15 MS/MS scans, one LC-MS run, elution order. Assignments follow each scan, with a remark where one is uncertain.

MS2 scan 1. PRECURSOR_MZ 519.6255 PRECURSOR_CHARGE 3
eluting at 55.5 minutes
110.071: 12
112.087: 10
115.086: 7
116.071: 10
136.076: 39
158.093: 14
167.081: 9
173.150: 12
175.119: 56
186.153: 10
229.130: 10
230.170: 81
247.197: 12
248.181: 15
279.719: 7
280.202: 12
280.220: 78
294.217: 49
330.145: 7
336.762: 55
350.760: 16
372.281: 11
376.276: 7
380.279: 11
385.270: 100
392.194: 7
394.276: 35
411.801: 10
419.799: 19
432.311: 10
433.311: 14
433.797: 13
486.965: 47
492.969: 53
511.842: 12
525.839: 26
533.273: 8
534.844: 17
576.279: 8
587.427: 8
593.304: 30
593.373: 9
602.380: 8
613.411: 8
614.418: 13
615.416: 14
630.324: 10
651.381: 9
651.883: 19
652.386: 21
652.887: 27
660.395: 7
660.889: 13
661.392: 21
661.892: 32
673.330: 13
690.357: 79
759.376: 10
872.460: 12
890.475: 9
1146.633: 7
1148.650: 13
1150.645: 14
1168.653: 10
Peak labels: imm(R-NH3) 112.09, imm(Y) 136.08, y1-NH3 158.09, y1 175.12, y2-NH3 229.13, cleaved tag 230.17, b1 2+ 294.22, b2 2+ 350.76, b3-H3PO4 2+ 385.27, y3-NH3 392.19, b4-H3PO4 2+ 433.80, prec-H3PO4 3+ 486.97, b6-H3PO4 2+ 525.84, y5-NH3 576.28, b1 587.43, y5 593.30, y6-NH3 673.33, y6 690.36, y7-H3PO4 759.38, y8-H3PO4 872.46, b6 1148.65
Peptide: (+229.16)-K(+229.16)IS(+79.97)PPSYAR (prob. 0.99)
Chemical formula: C62[13C]8H116N15[15N]2O20P | Calculated mass: 1555.8529 Da | Protein: CLK4-associating serine/arginine rich protein (CLASRP, Q8N2M8)

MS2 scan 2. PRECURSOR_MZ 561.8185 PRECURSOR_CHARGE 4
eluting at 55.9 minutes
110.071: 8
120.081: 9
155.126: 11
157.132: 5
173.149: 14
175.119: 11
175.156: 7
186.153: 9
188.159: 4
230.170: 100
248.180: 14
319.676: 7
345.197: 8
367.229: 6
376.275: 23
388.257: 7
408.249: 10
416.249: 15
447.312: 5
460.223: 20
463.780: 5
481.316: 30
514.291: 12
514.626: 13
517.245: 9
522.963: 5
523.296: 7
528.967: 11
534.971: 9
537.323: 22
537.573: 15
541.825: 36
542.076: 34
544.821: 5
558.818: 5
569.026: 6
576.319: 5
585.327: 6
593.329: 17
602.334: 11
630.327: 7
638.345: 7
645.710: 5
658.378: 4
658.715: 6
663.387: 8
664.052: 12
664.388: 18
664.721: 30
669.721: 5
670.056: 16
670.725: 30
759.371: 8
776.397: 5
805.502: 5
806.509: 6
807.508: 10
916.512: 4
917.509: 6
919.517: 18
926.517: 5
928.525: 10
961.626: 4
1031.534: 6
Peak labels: cleaved tag 230.17, b1 345.20, y1 376.28, b2 460.22, y4 2+ 481.32, b3 517.25, prec-H3PO4 4+ 537.32, prec-H3PO4 4+ 13C 537.57, b6 2+ 558.82, b7-H3PO4 2+ 593.33, a4 602.33, b4 630.33, b5 759.37, y4 961.63
Peptide: (+229.16)-DDGLEK(+229.16)S(+79.97)PMK(+229.16)K(+229.16) (prob. 0.99)
Chemical formula: C84[13C]16H171N18[15N]4O30PS | Calculated mass: 2243.2408 Da | Protein: Chromodomain-helicase-DNA-binding protein 2 (CHD2, O14647)

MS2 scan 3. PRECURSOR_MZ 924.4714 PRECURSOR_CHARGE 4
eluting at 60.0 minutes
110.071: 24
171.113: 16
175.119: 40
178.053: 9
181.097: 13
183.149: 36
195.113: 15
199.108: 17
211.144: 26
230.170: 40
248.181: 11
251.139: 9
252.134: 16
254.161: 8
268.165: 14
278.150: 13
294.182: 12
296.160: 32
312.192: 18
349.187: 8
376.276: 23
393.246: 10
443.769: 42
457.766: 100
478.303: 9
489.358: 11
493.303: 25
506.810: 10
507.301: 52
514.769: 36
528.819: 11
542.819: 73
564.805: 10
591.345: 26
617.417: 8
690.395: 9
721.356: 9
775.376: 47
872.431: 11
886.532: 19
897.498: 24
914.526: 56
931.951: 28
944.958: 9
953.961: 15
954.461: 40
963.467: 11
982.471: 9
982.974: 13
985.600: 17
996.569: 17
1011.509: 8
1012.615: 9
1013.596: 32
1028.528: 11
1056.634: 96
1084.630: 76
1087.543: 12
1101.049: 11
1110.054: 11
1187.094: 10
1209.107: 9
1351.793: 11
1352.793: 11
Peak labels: imm(H) 110.07, internal-VA 171.11, y1 175.12, internal-PT-H2O 181.10, internal-PL-CO 183.15, internal-PP 195.11, internal-PT 199.11, internal-PL 211.14, cleaved tag 230.17, internal-PR 254.16, internal-VAP 268.17, internal-PPT-H2O 278.15, internal-TPL-H2O 294.18, internal-PPT 296.16, internal-TPL 312.19, b5 2+ 393.25, b6 2+ 457.77, b7 2+ 507.30, y9 2+ 514.77, b8 2+ 542.82, b9 2+ 591.35, b11 2+ 690.40, y7 775.38, a6 886.53, b6-NH3 897.50, b6 914.53, y18-H3PO4 2+ 953.96, a7 985.60, b7-NH3 996.57, y9-NH3 1011.51, b7 1013.60, y9 1028.53, a8 1056.63, b8 1084.63
Peptide: (+229.16)-LRGTQEVAPPTPLTPTSHTANTS(+79.97)PRPVSGMER (prob. 0.75); or anything else (prob. 0.25)

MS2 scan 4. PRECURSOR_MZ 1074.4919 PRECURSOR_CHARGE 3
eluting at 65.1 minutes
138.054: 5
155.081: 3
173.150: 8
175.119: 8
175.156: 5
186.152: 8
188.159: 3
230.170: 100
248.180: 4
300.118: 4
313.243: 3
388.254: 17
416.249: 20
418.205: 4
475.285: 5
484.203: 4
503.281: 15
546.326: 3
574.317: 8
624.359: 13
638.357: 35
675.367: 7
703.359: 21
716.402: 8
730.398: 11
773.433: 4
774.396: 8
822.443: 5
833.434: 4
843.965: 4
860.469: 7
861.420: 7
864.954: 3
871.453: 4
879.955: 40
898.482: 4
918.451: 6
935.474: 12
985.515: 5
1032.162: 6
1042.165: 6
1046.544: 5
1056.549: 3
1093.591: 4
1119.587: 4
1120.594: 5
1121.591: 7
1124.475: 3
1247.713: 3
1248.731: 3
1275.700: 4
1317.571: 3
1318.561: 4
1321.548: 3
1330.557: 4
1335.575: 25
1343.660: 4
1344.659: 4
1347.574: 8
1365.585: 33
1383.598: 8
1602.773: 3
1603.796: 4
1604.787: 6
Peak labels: internal-PG 155.08, y1 175.12, cleaved tag 230.17, internal-PSD 300.12, a1 388.25, b1 416.25, y4-H3PO4 418.21, a2 475.29, internal-PSPSD 484.20, b2 503.28, a3 546.33, b3 574.32, b8 2+ 638.36, a4 675.37, b4 703.36, b10 2+ 730.40, b5 774.40, b12 2+ 822.44, a6 833.43, b6 861.42, b13 2+ 879.96, b7 918.45, y11-H3PO4 1124.48, a8 1247.71, b8 1275.70, y14-H3PO4 1365.59
Peptide: (+229.16)-WSAEASGK(+229.16)PSPSDPGSGTATMMNS(+79.97)SSR (prob. 0.35); or (+229.16)-WSAEASGK(+229.16)PSPSDPGSGTATMMNSSS(+79.97)R (prob. 0.25); or (+229.16)-WSAEASGK(+229.16)PSPSDPGSGTATMMNSS(+79.97)SR (prob. 0.25); or (+229.16)-WSAEASGK(+229.16)PSPSDPGSGTAT(+79.97)MMNSSSR (prob. 0.05)
The site of the modification is ambiguous.
Protein: Transport and Golgi organization protein 1 homolog (MIA3, Q5JRA6)

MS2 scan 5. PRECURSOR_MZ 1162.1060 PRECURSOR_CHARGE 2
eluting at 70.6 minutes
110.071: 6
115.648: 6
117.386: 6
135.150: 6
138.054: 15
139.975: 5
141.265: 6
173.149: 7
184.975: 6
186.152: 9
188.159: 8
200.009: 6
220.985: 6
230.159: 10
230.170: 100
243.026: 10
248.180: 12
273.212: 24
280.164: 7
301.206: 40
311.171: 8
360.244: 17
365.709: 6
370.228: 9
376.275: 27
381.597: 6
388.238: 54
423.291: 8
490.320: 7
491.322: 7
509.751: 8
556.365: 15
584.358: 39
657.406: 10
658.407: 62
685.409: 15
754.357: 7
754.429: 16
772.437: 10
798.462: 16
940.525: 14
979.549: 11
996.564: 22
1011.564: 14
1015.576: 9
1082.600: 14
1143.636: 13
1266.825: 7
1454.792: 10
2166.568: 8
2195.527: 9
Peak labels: cleaved tag 230.17, a1 273.21, b1 301.21, internal-PAAA 311.17, a2 360.24, b2-H2O 370.23, y1 376.28, b2 388.24, y2 490.32, a4 556.37, b4 584.36, y4 658.41, b5 685.41, b6-H2O 754.43, b6 772.44, y6-H3PO4 798.46, b8 940.53, y8-H3PO4 996.56, b9 1011.56, b10 1082.60, y9-H3PO4 1143.64
Peptide: (+229.16)-ASPVTSPAAAFPTAS(+79.97)PANK(+229.16) (prob. 0.98)
Chemical formula: C95[13C]8H166N23[15N]2O33P | Calculated mass: 2322.2027 Da | Protein: Bromodomain adjacent to zinc finger domain protein 2A (BAZ2A, Q9UIF9)

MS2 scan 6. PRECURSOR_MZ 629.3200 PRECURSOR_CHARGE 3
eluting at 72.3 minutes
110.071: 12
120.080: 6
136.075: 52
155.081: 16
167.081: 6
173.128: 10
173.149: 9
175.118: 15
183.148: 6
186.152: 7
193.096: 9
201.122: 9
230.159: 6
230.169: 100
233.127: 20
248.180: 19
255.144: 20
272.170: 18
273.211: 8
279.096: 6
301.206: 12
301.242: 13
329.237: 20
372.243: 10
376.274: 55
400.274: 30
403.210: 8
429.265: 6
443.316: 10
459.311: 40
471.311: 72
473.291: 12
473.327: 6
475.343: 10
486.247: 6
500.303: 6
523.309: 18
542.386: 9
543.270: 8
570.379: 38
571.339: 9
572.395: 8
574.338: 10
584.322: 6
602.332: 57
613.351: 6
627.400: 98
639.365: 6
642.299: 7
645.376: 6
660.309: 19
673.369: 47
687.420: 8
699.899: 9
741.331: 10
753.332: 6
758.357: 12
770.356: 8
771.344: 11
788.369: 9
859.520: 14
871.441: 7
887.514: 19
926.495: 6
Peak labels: imm(Y) 136.08, y1 175.12, cleaved tag 230.17, y2-NH3 255.14, y2 272.17, a1 301.24, b1 329.24, b2 400.27, y3 403.21, a3 443.32, b3 471.31, y4-H3PO4 486.25, a4 542.39, b4 570.38, b5 627.40, y6-H3PO4 660.31, y14-H2O 2+ 770.36, y7-H3PO4 788.37, a7 859.52, b7 887.51
Peptide: (+229.16)-VAAVGPYIQSST(+79.97)MPR (prob. 0.65); or (+229.16)-VAAVGPYIQS(+79.97)STMPR (prob. 0.20); or (+229.16)-VAAVGPYIQSS(+79.97)TMPR (prob. 0.15)
The site of the modification is ambiguous.
Protein: Apoptosis-stimulating of p53 protein 2 (TP53BP2, Q13625)

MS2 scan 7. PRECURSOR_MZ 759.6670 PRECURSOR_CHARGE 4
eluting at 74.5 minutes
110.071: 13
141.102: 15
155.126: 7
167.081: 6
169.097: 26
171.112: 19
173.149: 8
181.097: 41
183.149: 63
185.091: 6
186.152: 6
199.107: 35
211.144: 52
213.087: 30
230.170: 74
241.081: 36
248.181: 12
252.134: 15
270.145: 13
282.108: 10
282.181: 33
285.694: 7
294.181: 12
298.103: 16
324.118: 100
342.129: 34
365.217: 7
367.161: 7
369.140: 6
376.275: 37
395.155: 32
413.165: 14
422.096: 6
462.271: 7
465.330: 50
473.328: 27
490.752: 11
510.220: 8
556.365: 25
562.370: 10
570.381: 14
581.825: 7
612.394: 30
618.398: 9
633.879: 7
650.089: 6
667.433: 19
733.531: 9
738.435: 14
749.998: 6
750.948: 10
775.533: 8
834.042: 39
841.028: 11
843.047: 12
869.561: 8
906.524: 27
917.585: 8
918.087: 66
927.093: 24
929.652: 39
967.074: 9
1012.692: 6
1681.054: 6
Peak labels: cleaved tag 230.17, b2-H3PO4 241.08, internal-TAP-H2O 252.13, internal-TAP 270.15, internal-APL 282.18, b3-H3PO4 342.13, y1 376.28, b4-H3PO4 413.17, b3-H2O 422.10, y4 2+ 465.33, b5-H3PO4 510.22, y2 733.53, y7-H3PO4 2+ 750.00, y9-H3PO4 2+ 834.04, y10-H3PO4 2+ 869.56, y11-H3PO4 2+ 918.09, y4 929.65, y11 2+ 967.07, y5-H3PO4 1012.69
Peptide: (+42.01)-S(+79.97)ETAPLAPTIPAPAEK(+229.16)T(+79.97)PVK(+229.16)K(+229.16) (prob. 0.85); or (+42.01)-SET(+79.97)APLAPTIPAPAEK(+229.16)T(+79.97)PVK(+229.16)K(+229.16) (prob. 0.10)
The site of the modification is ambiguous.
Chemical formula: C123[13C]12H228N27[15N]3O43P2 | Calculated mass: 3034.6365 Da | Protein: Histone H1.3 (H1-3, P16402)

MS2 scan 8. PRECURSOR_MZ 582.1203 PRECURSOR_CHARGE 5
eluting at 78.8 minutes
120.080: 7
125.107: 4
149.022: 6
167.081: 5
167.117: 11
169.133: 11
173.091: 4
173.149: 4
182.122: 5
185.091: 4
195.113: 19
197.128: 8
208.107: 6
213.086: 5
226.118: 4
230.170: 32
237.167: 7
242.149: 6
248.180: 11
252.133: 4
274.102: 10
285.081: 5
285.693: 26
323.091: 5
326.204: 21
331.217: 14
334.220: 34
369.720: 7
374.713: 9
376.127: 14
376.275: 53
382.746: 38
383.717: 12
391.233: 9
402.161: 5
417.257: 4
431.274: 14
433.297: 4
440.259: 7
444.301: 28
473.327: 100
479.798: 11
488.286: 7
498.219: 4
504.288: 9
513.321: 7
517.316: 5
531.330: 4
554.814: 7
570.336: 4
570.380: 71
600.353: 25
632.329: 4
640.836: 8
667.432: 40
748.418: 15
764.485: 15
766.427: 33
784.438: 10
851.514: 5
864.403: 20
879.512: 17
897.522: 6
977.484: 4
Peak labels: internal-PS-H2O 167.08, internal-PP-CO 167.12, internal-PV-CO 169.13, internal-AT 173.09, internal-PS 185.09, internal-PP 195.11, internal-PV 197.13, cleaved tag 230.17, y2 2+ 237.17, internal-LQ 242.15, internal-TDG 274.10, y3 2+ 285.69, b1 331.22, y4 2+ 334.22, y1 376.28, y5 2+ 382.75, internal-PVPP 391.23, internal-QTDG 402.16, y6 2+ 431.27, b2 444.30, y2 473.33, y7 2+ 479.80, internal-PVPPP 488.29, b3-H2O 513.32, b3 531.33, y3 570.38, b4-H3PO4 600.35, y4 667.43, y5 764.49, b6-H3PO4 784.44, b6-H2O 864.40, b7-H3PO4 897.52, b7-H2O 977.48
Peptide: (+229.16)-TLSS(+79.97)PSLQTDGIAATPVPPPPPPK(+229.16) (prob. 0.95)
Chemical formula: C123[13C]8H215N28[15N]2O41P | Calculated mass: 2905.5608 Da | Protein: Dedicator of cytokinesis protein 5 (DOCK5, Q9H7D0)

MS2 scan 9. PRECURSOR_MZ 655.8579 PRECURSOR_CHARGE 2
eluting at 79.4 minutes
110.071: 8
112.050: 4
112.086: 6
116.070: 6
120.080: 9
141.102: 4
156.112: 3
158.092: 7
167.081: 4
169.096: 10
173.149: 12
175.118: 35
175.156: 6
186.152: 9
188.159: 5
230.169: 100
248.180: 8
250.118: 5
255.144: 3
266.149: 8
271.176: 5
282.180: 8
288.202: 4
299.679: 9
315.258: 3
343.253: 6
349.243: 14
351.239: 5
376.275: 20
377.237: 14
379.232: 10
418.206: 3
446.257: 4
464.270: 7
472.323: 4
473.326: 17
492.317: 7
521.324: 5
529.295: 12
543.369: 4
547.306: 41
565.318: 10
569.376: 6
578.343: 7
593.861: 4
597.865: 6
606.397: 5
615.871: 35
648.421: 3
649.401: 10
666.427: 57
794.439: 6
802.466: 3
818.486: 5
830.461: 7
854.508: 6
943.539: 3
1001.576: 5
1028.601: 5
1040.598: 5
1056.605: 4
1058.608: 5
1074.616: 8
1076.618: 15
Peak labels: imm(R-NH3) 112.09, imm(F) 120.08, y1-NH3 158.09, y1 175.12, cleaved tag 230.17, internal-PPA 266.15, y2-NH3 271.18, internal-PAI 282.18, y2 288.20, a1 349.24, b1 377.24, internal-PPAI 379.23, b2-H2O 446.26, b2 464.27, y4 472.32, internal-PPAIL 492.32, b3-H3PO4 547.31, y5 569.38, y6-NH3 649.40, y6 666.43
Peptide: (+229.16)-FST(+79.97)PPAILR (prob. 0.98)
Chemical formula: C55[13C]4H97N13[15N]O17P | Calculated mass: 1309.6998 Da | Protein: Myb-related protein A (MYBL1, P10243)

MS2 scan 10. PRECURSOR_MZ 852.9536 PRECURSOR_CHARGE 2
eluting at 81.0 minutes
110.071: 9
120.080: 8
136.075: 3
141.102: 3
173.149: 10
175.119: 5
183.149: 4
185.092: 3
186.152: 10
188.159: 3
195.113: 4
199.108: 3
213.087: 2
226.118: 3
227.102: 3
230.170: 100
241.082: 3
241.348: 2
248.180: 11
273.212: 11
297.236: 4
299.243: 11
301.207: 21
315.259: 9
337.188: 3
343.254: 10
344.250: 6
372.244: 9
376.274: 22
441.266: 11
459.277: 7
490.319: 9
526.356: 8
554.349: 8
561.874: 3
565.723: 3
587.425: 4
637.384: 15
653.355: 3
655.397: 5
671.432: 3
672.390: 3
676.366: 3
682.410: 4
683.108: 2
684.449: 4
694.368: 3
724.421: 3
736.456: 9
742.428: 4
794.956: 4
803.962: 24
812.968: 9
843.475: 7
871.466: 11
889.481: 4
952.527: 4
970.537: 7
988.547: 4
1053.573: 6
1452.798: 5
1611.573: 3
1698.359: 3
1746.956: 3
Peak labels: imm(F) 120.08, cleaved tag 230.17, a1 273.21, b1 301.21, a2 344.25, b2 372.24, y1 376.27, b3-H3PO4 441.27, y2 490.32, b4-H3PO4 554.35, y3 637.38, b5-H3PO4 655.40, y4 736.46, b6-H3PO4 742.43, prec-H3PO4 2+ 803.96, b7-H3PO4 871.47, y6 952.53, b8-H3PO4 970.54, y7 1053.57
Peptide: (+229.16)-AAS(+79.97)ITSEVFNK(+229.16) (prob. 0.90); or (+229.16)-AASIT(+79.97)SEVFNK(+229.16) (prob. 0.10)
The site of the modification is ambiguous.
Chemical formula: C67[13C]8H124N15[15N]2O25P | Calculated mass: 1703.8901 Da | Protein: FACT complex subunit SPT16 (SUPT16H, Q9Y5B9)

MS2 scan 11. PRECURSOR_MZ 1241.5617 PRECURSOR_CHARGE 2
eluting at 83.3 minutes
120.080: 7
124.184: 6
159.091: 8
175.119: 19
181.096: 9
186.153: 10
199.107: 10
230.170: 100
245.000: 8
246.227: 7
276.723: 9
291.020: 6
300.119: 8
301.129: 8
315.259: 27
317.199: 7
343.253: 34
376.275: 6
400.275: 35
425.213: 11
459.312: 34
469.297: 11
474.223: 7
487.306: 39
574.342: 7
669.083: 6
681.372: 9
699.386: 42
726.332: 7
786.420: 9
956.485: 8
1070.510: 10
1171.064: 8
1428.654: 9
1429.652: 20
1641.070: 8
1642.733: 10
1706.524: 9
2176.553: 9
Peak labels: imm(F) 120.08, imm(W) 159.09, y1 175.12, internal-PT-H2O 181.10, internal-PT 199.11, cleaved tag 230.17, internal-SPD 300.12, internal-WN 301.13, a1 315.26, b1 343.25, b2 400.28, y3 425.21, a3 459.31, b3-H2O 469.30, b3 487.31, b5-H2O 681.37, b5 699.39, b6 786.42, b8-H3PO4 956.49, y8 1070.51, y12 1428.65
Peptide: (+229.16)-LGSPDSTS(+79.97)PSSSPTFWNYSR (prob. 0.65); or (+229.16)-LGSPDST(+79.97)SPSSSPTFWNYSR (prob. 0.20); or anything else (prob. 0.15)
The site of the modification is ambiguous.
Protein: Transmembrane protein 209 (TMEM209, Q96SK2)

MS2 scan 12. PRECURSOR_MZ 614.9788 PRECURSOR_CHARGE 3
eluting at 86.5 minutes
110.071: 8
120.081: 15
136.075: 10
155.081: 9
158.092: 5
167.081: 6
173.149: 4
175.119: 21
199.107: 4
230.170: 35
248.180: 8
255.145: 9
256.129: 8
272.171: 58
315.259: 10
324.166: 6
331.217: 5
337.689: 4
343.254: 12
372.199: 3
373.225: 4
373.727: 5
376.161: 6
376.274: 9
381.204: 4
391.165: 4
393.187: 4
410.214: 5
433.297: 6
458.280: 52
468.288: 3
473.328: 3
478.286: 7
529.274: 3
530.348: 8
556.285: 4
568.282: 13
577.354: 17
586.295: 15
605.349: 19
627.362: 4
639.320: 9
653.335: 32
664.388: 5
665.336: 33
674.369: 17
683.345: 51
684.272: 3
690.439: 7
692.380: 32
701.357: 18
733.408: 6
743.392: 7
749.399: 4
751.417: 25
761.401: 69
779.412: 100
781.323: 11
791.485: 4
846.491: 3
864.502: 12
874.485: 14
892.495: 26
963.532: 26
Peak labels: imm(F) 120.08, internal-PG 155.08, y1-NH3 158.09, y1 175.12, cleaved tag 230.17, y2-NH3 255.15, internal-PGT 256.13, y2 272.17, a1 315.26, b1 343.25, y7 2+ 391.17, b2 458.28, y5-H3PO4 529.27, a3 577.35, y6-H3PO4 586.30, b3 605.35, a4 664.39, b4-H2O 674.37, y7-H3PO4 683.35, y6 684.27, b4 692.38, a5 751.42, b5-H2O 761.40, b5 779.41, y7 781.32, a6 864.50, b6-H2O 874.49, b6 892.50, b7 963.53
Peptide: (+229.16)-IDFSSIAVPGTSS(+79.97)PR (prob. 0.85); or (+229.16)-IDFSSIAVPGTS(+79.97)SPR (prob. 0.05)
The site of the modification is ambiguous.
Chemical formula: C75[13C]4H129N19[15N]O28P | Calculated mass: 1841.9127 Da | Protein: Protein DDI1 homolog 2 (DDI2, Q5TDH0)

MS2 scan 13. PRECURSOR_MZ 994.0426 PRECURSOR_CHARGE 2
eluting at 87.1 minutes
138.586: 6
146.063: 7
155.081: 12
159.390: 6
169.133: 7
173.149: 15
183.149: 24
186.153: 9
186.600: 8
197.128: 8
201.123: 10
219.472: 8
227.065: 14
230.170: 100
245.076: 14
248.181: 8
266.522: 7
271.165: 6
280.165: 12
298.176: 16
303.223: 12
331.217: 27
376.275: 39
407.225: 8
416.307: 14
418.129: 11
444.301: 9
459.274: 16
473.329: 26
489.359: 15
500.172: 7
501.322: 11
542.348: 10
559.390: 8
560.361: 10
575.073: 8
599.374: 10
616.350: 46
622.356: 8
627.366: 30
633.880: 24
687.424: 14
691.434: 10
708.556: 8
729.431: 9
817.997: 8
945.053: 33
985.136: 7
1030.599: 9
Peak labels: cleaved tag 230.17, a1 303.22, b1 331.22, y1 376.28, a2 416.31, b2 444.30, a3 473.33, y2 489.36, b3 501.32, b4 616.35, y4-H3PO4 687.42, b5 729.43, prec-H3PO4 2+ 945.05, b8 1030.60
Peptide: (+229.16)-TIGDLSTLTAS(+79.97)EIK(+229.16) (prob. 0.90); or (+229.16)-TIGDLSTLT(+79.97)ASEIK(+229.16) (prob. 0.05)
The site of the modification is ambiguous.
Chemical formula: C78[13C]8H150N17[15N]2O31P | Calculated mass: 1986.0692 Da | Protein: Telomere-associated protein RIF1 (RIF1, Q5UIP0)

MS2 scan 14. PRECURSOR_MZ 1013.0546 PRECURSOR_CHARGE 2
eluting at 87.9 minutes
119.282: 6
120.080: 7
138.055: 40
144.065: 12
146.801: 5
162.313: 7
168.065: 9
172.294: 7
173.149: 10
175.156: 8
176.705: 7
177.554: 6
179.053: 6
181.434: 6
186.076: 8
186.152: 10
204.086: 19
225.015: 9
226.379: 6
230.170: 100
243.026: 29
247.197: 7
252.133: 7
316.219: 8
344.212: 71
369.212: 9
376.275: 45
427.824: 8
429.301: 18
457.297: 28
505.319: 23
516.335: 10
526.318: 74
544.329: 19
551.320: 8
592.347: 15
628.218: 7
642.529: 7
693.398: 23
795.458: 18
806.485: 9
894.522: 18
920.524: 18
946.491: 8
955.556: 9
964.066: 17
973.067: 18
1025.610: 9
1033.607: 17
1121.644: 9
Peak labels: cleaved tag 230.17, a1 316.22, b1 344.21, y1 376.28, a2 429.30, b2 457.30, y2 505.32, a3 516.34, b3-H2O 526.32, b3 544.33, y3 592.35, y4 693.40, b6-H3PO4 795.46, y5 806.49, b7-H3PO4 894.52, y6 920.52, prec-H3PO4 2+ 964.07, y7 1033.61, b9-H3PO4 1121.64
Peptide: (+229.16)-NLSPT(+79.97)AVINITSEK(+229.16) (prob. 0.60); or (+229.16)-NLS(+79.97)PTAVINITSEK(+229.16) (prob. 0.40)
The site of the modification is ambiguous.
Protein: Amyloid beta precursor protein binding family B member 2 (APBB2, Q92870)

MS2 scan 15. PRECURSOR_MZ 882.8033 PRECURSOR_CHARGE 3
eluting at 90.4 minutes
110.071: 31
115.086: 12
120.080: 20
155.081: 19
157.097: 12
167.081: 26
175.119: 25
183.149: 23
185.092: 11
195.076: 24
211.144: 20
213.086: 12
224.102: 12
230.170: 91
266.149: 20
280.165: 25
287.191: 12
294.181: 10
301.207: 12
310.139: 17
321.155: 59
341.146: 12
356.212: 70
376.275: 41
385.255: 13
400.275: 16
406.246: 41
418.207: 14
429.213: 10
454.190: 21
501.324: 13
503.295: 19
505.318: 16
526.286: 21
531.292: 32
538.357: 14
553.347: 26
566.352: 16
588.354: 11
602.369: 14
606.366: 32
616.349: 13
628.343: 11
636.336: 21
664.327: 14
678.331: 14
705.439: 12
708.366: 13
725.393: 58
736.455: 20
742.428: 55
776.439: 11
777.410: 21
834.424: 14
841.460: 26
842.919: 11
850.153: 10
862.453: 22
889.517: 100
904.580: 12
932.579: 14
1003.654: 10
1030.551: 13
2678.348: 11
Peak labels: cleaved tag 230.17, b1 287.19, b2-H3PO4 356.21, y1 376.28, b2 454.19, y2 505.32, b4-H3PO4 566.35, y3-H2O 588.35, y3 606.37, b4 664.33, y4 705.44, b6-H3PO4 736.46, b5 777.41, b6 834.42, y6 889.52, b8-H3PO4 932.58, b8 1030.55
Peptide: (+229.16)-GS(+79.97)PLLGPVVPGPS(+79.97)PIPSVTEK(+229.16) (prob. 0.99)
Chemical formula: C109[13C]8H196N24[15N]2O38P2 | Calculated mass: 2645.3888 Da | Protein: Centromere protein F (CENPF, P49454)

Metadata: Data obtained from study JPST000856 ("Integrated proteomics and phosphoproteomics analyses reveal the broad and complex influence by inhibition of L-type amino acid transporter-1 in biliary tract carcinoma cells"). The sample was obtained from Homo sapiens. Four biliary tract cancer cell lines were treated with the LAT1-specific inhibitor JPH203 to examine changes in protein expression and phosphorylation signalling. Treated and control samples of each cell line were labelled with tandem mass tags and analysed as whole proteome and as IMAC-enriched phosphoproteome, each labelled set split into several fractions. Cells treated with JPH203 for 1 day; proteins digested, TMT-labelled, phosphopeptides enriched by immobilized metal affinity chromatography (IMAC) or whole proteome analysed; fractionated; LC-MS/MS on Q Exactive with MS2-based TMT quantitation. The sample: strain: HuCCT1; material: biliary tract cancer cells; extract: IMAC phosphopeptide enrichment. The proteins were cleaved with trypsin. Acquisition was done on Q Exactive.